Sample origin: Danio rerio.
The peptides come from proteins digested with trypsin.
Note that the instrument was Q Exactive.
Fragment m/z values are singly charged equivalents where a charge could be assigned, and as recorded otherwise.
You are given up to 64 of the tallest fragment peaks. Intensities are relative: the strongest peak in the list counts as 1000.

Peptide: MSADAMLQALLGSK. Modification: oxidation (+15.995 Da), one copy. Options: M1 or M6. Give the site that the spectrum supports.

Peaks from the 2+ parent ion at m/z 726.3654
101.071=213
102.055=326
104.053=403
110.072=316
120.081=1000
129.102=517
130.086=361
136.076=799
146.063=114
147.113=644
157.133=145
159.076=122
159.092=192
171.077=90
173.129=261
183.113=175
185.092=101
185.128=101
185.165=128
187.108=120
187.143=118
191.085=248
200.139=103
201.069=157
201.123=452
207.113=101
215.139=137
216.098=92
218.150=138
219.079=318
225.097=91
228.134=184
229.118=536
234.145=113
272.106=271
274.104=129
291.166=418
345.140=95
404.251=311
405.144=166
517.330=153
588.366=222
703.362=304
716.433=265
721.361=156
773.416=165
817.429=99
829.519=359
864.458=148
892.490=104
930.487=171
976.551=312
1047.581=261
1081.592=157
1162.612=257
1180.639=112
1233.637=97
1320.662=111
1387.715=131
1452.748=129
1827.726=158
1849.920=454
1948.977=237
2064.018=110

M6 fits b2 at 219.079, y9 at 976.551 and y10 at 1047.581; the alternative, M1, fails to. The modification lies on M6, hence MSADAM[Oxidation]LQALLGSK.

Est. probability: 85%
Competing matches: MSADSMLQALLGSK (prob. 15%)
Identified fragments (top candidate): y1 = 147.113, y1-H2O = 129.102, y3 = 291.166, Imm-M = 104.053, y1-NH3 = 130.086, y8 = 829.519, b2 = 219.079, y9 = 976.551, y4 = 404.251, b3-H2O = 272.106, y7 = 716.433, y10 = 1047.581, y11 = 1162.612, a2 = 191.085, y6 = 588.366, Imm-Q = 101.071, b4 = 405.144, b2-H2O = 201.069, y5 = 517.330, int. SAD = 274.104, y2 = 234.145, y13 = 1320.662, y12 = 1233.637, int. SADA = 345.140